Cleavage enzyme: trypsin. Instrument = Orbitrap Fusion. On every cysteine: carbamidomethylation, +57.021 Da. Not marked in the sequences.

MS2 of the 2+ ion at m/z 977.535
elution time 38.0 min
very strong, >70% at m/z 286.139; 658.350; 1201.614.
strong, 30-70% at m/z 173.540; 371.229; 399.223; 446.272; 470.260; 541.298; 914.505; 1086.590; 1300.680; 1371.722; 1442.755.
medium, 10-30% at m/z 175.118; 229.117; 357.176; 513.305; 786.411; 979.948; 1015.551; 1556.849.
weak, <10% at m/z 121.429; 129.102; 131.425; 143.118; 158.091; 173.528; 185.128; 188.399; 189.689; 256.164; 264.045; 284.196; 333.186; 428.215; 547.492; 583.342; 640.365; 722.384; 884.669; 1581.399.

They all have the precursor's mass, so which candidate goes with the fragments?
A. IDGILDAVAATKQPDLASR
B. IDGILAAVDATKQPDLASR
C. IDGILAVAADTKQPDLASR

The answer is B.

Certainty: 99%
Labelled peaks:
158.091 y1-NH3
175.118 y1
185.128 internal LA
229.117 b2
256.164 internal LAA
284.196 internal GIL
286.139 b3
333.186 y3
357.176 internal AAVD
371.229 a4
399.223 b4
446.272 y4
583.342 b6
658.350 y6
786.411 y7
914.505 y8
1015.551 y9
1086.590 y10
1201.614 y11
1300.680 y12
1371.722 y13
1442.755 y14